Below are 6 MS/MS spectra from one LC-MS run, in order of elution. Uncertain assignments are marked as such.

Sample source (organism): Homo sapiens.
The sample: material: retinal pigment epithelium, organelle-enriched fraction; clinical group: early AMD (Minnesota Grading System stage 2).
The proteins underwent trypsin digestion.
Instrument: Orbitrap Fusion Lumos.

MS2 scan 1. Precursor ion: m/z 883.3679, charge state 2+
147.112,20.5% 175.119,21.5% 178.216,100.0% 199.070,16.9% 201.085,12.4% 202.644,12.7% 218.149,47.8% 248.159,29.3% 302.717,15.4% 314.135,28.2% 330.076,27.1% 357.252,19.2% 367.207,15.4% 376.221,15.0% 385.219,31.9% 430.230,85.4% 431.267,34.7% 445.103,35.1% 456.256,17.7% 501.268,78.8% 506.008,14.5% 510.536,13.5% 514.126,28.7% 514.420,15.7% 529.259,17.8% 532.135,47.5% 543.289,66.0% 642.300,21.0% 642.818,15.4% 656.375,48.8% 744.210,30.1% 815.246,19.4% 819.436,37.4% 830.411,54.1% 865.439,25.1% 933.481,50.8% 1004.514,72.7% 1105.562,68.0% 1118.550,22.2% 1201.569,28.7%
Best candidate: C[Pyro-carbamidomethyl]ADDSETANYISAHTK
Reliability: 70%
Could also be: -
Annotation: y1 147.112; y2 248.159; b3 330.076; y3-H2O 367.207; y3 385.219; b4 445.103; y4 456.256; b5-H2O 514.126; b5 532.135; y5 543.289; y6 656.375; b7-H2O 744.210; b8-H2O 815.246; y7 819.436; y8 933.481; y9 1004.514; y10 1105.562

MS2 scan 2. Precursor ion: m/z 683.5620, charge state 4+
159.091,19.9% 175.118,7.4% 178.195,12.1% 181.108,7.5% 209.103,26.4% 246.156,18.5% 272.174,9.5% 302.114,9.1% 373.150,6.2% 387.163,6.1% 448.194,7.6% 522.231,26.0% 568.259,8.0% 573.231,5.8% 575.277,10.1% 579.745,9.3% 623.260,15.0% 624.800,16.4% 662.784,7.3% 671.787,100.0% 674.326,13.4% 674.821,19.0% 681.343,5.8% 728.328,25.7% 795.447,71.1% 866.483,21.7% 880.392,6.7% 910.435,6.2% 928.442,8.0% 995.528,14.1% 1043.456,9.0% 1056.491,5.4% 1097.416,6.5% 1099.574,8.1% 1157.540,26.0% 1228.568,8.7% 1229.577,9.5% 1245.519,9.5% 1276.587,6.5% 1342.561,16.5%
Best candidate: MDKEETKDWILPSDYD[Dehydrated]HAEAEAR
Reliability: 40%
Could also be: -
Annotation: imm(W) 159.091; y1 175.118; int HA-CO 181.108; int HA 209.103; y2 246.156; int DW 302.114; y12³⁺ 448.194; y9²⁺ 522.231; y5 575.277; y10²⁺ 579.745; y11²⁺ 623.260; y12-H2O²⁺ 662.784; y12²⁺ 671.787; y13²⁺ 728.328; y8 880.392; y9 1043.456; y11 1245.519; b10 1276.587; y12 1342.561

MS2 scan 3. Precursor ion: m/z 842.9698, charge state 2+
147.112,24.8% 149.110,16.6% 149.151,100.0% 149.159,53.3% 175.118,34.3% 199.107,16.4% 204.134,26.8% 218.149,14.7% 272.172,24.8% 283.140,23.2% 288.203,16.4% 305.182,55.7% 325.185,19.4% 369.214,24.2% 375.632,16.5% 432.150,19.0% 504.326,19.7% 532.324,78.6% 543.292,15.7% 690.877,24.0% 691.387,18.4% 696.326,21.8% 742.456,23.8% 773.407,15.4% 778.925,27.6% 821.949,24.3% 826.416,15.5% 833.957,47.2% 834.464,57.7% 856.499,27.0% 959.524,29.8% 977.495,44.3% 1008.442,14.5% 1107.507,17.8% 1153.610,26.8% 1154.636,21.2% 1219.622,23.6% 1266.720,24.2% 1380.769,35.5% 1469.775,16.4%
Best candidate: RYVLPLNID[Dehydrated]KADTGK
Reliability: 50%
Could also be: RYVLPLNIDKAD[Dehydrated]TGK, 40%
The site of the modification is ambiguous.
Annotation (first sequence): y1 147.112; y2 204.134; y3 305.182; int PLN 325.185; a4 504.326; b4 532.324; b12²⁺ 690.877; b6 742.456; parent-H2O²⁺ 833.957; parent-NH3²⁺ 834.464; b7 856.499; y11 1153.610; y12 1266.720; b12 1380.769

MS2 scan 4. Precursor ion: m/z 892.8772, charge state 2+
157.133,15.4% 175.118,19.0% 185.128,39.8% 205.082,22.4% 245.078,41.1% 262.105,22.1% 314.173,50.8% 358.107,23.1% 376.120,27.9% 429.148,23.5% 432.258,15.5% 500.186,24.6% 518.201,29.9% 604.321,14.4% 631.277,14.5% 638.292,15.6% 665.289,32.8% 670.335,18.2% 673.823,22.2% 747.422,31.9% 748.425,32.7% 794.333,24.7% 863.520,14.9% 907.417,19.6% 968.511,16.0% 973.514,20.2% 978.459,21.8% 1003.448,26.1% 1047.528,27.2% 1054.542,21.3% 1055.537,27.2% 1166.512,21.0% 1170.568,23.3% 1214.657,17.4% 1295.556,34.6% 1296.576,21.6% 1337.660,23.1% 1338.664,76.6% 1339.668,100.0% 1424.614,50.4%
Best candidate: EDMAALEKDYEEVGAD
Reliability: 99%
Could also be: -
Annotation: y2 205.082; b2 245.078; y3 262.105; int ALE 314.173; b3-H2O 358.107; b3 376.120; b4-H2O 429.148; b5-H2O 500.186; b5 518.201; b6 631.277; b9 1003.448; b10 1166.512; b11 1295.556; b12 1424.614

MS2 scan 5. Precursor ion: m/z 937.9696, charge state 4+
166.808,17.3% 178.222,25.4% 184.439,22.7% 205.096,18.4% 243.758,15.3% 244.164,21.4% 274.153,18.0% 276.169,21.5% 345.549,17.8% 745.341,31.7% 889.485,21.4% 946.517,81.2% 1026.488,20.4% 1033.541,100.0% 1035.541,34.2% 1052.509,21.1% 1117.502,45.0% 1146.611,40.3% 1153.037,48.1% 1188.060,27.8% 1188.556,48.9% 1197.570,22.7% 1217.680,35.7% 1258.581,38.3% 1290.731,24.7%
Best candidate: FGSADNIAHLKDPLEDGPPEEAAR[Deamidated]ALSGSATLVSSPK
Reliability: 45%
Could also be: FGSADN[Deamidated]IAHLKDPLEDGPPEEAARALSGSATLVSSPK, 30%
The site of the modification is ambiguous.
Annotation (first sequence): b2 205.096; y2 244.164; y9 889.485; y10 946.517; b10 1026.488; y11 1033.541; b20²⁺ 1052.509; y12 1146.611; b23²⁺ 1188.060; b23²⁺ isotope 1188.556; y13 1217.680

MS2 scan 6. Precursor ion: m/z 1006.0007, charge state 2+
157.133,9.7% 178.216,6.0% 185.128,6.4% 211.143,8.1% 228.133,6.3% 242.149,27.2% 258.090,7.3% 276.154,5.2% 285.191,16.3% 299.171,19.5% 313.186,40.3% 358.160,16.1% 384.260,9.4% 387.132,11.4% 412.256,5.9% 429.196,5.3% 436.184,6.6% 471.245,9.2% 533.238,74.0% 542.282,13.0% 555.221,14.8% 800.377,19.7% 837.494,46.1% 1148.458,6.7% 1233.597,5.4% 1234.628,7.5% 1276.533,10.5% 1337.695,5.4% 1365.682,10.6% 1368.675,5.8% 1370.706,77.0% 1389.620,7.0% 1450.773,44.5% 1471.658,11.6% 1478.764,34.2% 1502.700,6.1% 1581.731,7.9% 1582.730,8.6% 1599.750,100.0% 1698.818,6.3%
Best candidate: AIGAVPLIQGEYMIPC[Carbamidomethyl]EK and a sodium ion in place of a proton (+21.982 Da), position not fixed by the fragments
Reliability: 90%
Could also be: -
Annotation: a2 157.133; b2 185.128; int PL 211.143; int GAV 228.133; b3 242.149; int PC[Carbamidomethyl] 258.090; y2 276.154; a4 285.191; int IQG 299.171; b4 313.186; a5 384.260; int PC[Carbamidomethyl]E 387.132; b5 412.256; y3 436.184; y4 533.238; y13²⁺ 800.377; y9 1148.458; b12 1234.628; y10 1276.533; a13 1337.695; b13 1365.682; y11 1389.620; a14 1450.773; b14 1478.764; y12 1502.700; y13-H2O 1581.731; y13-NH3 1582.730; y13 1599.750; y14 1698.818